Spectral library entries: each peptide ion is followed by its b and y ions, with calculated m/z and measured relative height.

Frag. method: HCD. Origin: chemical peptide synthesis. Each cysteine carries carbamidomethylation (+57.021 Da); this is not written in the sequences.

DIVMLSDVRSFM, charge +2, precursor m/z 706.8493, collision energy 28
150.06 9 y1
229.12 79 b2
297.13 4 y2
328.19 100 b3
384.16 1 y3
459.23 38 b4
477.74 2 y8(2+)
540.26 13 y4
543.26 5 y9(2+)
572.31 69 b5
592.79 5 y10(2+)
639.33 37 y5
659.34 4 b6
754.36 21 y6
841.39 97 y7
954.47 79 y8
1029.54 7 b9
1085.51 78 y9
1116.57 5 b10
1184.58 25 y10
1263.64 5 b11

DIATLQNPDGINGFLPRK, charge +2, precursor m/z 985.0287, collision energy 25
400.27 50 y3
401.20 50 b4
514.29 25 b5
642.35 25 b6
756.39 50 b7
784.93 50 y14(2+)
831.48 25 y7
835.45 75 y15(2+)
870.97 75 y16(2+)
927.52 50 y17(2+)
1001.59 75 y9
1213.67 100 y11
1327.71 50 y12

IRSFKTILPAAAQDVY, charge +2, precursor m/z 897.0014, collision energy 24
182.08 2 y1
270.19 2 b2
281.15 2 y2
504.29 1 b4
524.24 4 y4
564.35 1 b10(2+)
595.27 2 y5
599.87 4 b11(2+)
632.39 5 b5
635.39 6 b12(2+)
666.31 1 y6
699.42 15 b13(2+)
733.44 2 b6
756.93 100 b14(2+)
806.46 82 b15(2+)
834.40 36 y8
846.52 14 b7
947.48 9 y9
959.60 51 b8
1056.66 2 b9
1127.69 5 b10
1198.73 7 b11
1269.77 7 b12
1397.83 2 b13
1512.85 2 b14

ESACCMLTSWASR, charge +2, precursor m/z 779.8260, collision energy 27
175.12 10 y1
217.08 3 b2
262.15 21 y2
288.12 2 b3
333.19 32 y3
448.15 8 b4
519.27 28 y4
556.25 3 y9(2+)
606.30 57 y5
608.18 2 b5
636.27 33 y10(2+)
671.79 6 y11(2+)
707.35 100 y6
739.22 6 b6
820.43 84 y7
852.30 6 b7
951.47 63 y8
953.35 2 b8
1111.50 71 y9
1271.53 18 y10
1342.57 9 y11

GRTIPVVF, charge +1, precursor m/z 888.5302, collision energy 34
214.13 24 b2
265.15 37 y2
315.18 52 b3
428.26 63 b4
461.28 100 y4
624.38 25 b6
723.45 70 b7

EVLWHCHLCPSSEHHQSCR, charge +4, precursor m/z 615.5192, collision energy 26
229.12 33 b2
342.20 10 b3
344.15 33 y5(2+)
412.68 19 y6(2+)
413.19 10 b6(2+)
422.18 10 y3
481.72 5 b7(2+)
550.24 19 y4
598.91 29 y14(3+)
612.76 95 y10(2+)
618.28 14 b9(2+)
644.60 81 y15(3+)
687.30 10 y5
692.78 33 y11(2+)
706.62 81 y16(3+)
744.32 100 y17(3+)
749.32 10 y12(2+)
817.85 5 y13(2+)
818.36 10 b13(2+)
886.89 10 b14(2+)
897.86 10 y14(2+)

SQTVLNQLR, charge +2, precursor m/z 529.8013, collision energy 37
175.12 30 y1
216.10 78 b2
288.20 10 y2
317.15 19 b3
416.26 11 y3
530.30 65 y4
643.39 98 y5
742.46 49 y6
843.50 100 y7

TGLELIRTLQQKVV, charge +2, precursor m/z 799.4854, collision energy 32
159.08 6 b2
217.15 5 y2
272.16 13 b3
345.25 12 y3
401.20 18 b4
442.76 1 b8(2+)
473.31 3 y4
499.31 2 b9(2+)
514.29 12 b5
563.33 5 b10(2+)
601.37 1 y5
627.37 9 b6
663.91 1 y11(2+)
691.41 9 b12(2+)
720.45 1 y12(2+)
740.95 100 b13(2+)
783.47 9 b7
884.52 6 b8
971.60 5 y8
997.60 20 b9
1084.68 5 y9
1125.66 36 b10
1197.77 4 y10
1253.72 34 b11
1326.81 3 y11
1381.82 6 b12

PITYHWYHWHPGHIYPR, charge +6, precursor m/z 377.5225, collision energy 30
136.59 1 y2(2+)
159.09 31 imm. W
175.12 50 y1
211.14 13 b2
272.17 100 y2
280.49 6 y7(3+)
306.66 3 b5(2+)
312.19 9 b3
343.19 10 y5(2+)
371.70 6 y6(2+)
399.70 1 b6(2+)
420.23 10 y7(2+)
435.24 25 y3
475.26 2 b4
488.76 1 y8(2+)
548.32 19 y4
549.76 3 b8(2+)
609.30 1 b14(3+)
612.31 6 b5
685.38 2 y5
711.33 4 b10(2+)
742.40 6 y6
798.39 2 b6
839.45 7 y7
961.46 3 b7
1098.52 3 b8
1284.59 1 b9

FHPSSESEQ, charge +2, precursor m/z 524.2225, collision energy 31
147.08 100 y1
276.12 4 y2
285.13 37 b2
363.15 5 y3
386.67 3 b7(2+)
556.25 5 b5
685.29 18 b6
763.31 5 y7
772.33 19 b7
901.37 48 b8